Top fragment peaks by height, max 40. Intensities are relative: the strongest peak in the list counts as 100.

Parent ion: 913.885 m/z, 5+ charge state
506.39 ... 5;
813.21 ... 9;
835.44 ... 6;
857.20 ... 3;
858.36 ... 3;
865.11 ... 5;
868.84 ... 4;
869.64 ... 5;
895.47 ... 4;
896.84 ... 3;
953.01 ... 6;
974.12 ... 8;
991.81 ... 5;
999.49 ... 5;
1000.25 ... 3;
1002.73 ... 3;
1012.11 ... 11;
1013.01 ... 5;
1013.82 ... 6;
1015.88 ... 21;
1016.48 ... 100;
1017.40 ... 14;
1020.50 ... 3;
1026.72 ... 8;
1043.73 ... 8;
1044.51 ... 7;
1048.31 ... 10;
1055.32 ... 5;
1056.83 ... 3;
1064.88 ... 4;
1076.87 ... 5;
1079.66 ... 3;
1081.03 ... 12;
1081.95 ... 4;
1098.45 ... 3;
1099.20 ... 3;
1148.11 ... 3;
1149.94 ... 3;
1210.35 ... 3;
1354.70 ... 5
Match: unassigned
Observed mass: 4564.389 Da

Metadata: The digesting enzyme was trypsin. The instrument in this experiment was LTQ Orbitrap Elite; ions were fragmented by CID. Expect fragment mass errors of up to 0.5 m/z.